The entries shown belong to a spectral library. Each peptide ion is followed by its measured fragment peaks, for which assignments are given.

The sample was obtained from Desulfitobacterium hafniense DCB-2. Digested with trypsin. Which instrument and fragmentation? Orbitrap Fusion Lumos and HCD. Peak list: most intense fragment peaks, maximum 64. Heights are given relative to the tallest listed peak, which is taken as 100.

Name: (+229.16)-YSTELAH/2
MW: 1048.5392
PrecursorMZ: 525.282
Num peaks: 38
102.0559 2 imm. E
110.0723 45 imm. H
156.0782 98 y_1
166.0627 1
178.2505 1
181.1101 3
188.1614 1
192.0786 2
209.1052 9 y_2-H2O
227.1159 18 y_2
230.1723 14 whole tag
273.1523 1
300.1216 1
340.2011 2 y_3
365.2425 5 a_1
393.2376 11 b_1
452.2751 2 a_2
457.2560 4
462.2598 1 b_2-H2O
480.2704 11 b_2
537.2924 3
553.3240 5 a_3
563.3083 8 b_3-H2O
581.3191 18 b_3
593.3189 2
638.3403 2
664.3564 1
666.3360 4
682.3673 27 a_4
692.3516 8 b_4-H2O
710.3624 100 b_4
777.4410 1
795.4522 14 a_5
805.4366 1 b_5-H2O
822.4622 2
823.4472 38 b_5
866.4895 3 a_6
894.4849 14 b_6
Est. probability: 99%

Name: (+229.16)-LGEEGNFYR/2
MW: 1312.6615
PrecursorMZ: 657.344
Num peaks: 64
102.0558 7 imm. E
110.0721 11
112.0879 4 imm. R-NH3
115.0874 5
116.0715 5
120.0817 32 imm. F
136.0767 29 imm. Y
158.0936 12 y_1-NH3
173.1510 4
175.1203 41 y_1
176.1610 8
178.2527 32
187.0726 5
187.1453 5
188.1611 9
206.0940 5
212.1046 8
221.0972 4
230.1720 100 whole tag
274.1209 4
283.1056 4 EGN-H2O internal
283.1464 5
301.1172 3 EGN internal
301.2460 6
315.2622 12 a_1
321.1582 12 y_2-NH3
329.2413 6
338.1854 4 y_2
343.2571 14 b_1
376.2788 17
399.3031 5
400.2795 7 b_2
426.2957 5
427.2987 6
442.3268 5
475.2743 4
485.2545 3 y_3
501.3276 8 a_3
528.3449 9
529.3229 12 b_3
543.3753 5
550.3444 8
556.3417 23
582.2704 4 y_4-NH3
669.3910 4
715.3872 12 b_5
784.4099 4
785.3627 11 y_6
801.4363 12 a_6
829.4323 40 b_6
882.4022 6
948.5056 12 a_7
971.4288 24 y_8
976.5001 12 b_7
985.5391 4
1084.5134 13
1138.5269 10
1141.5369 8
1155.5511 31
1155.6420 4
1156.5509 32
1156.6417 4
1158.5605 28
1158.6575 5
Est. probability: 99%

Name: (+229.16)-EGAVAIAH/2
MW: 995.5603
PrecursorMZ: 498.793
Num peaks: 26
110.0724 29 imm. H
156.0784 78 y_1
166.0629 1
181.1103 3
192.0788 2
209.1055 10 y_2-H2O
227.1162 23 y_2
230.1726 6 whole tag
331.2216 2 a_1
340.2016 1 y_3
359.2169 6 b_1
416.2390 7 b_2
459.2818 11 a_3
487.2769 40 b_3
558.3512 13 a_4
585.3617 2
586.3461 68 b_4
613.3939 2
629.3889 9 a_5
657.3836 100 b_5
742.4738 7 a_6
769.4844 2
770.4689 23 b_6
813.5113 1 a_7
839.4579 1
841.5065 7 b_7
Est. probability: 99%

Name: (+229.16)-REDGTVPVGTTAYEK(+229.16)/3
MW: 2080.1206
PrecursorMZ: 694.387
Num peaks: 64
136.0768 25 imm. Y
169.1349 55 VP-CO internal
178.2527 27
185.0935 7
197.1300 18 VP internal
224.1046 7
230.1720 50 whole tag
242.1155 8
254.1519 14 PVG internal
315.6769 39 b_3^2
344.1882 7 b_4^2
355.2008 7 GTVP internal
372.6994 9
376.2793 76 y_1
380.7148 28
385.7070 11 b_5-H2O^2
386.2750 8 b_1
394.7122 25 b_5^2
408.2363 10
430.2496 55
435.2420 9 b_6-H2O^2
444.2469 49 b_6^2
487.3127 11 y_2-H2O
492.7741 54 b_7^2
505.3232 76 y_2
528.3107 10
542.3088 16 b_8^2
570.8195 22 b_9^2
599.3286 8
612.3380 13 b_3-H2O
613.3210 9 b_3-NH3
621.3436 11 b_10^2
630.3464 33 b_3
640.8499 9
662.8638 12 b_11-H2O^2
668.3879 100 y_3
670.3424 7 b_4-NH3
672.3683 8
739.4253 75 y_4
744.3896 14
760.4207 16 a_5
770.4048 20 b_5-H2O
771.3933 15 b_5-NH3
788.4163 29 b_5
815.4655 15
840.4739 45 y_5
842.4662 12
843.4590 11
859.4910 92 a_6
869.4735 7 b_6-H2O
870.4598 23 b_6-NH3
887.4860 74 b_6
941.5219 15 y_6
980.5367 9 y_7-H2O
998.5435 56 y_7
1055.6136 27 a_8
1083.6084 9 b_8
1097.6130 15 y_8
1140.6293 15 b_9
1194.6664 20 y_9
1213.6841 10
1229.6954 10
1230.6918 13
1233.6976 8
Est. probability: 99%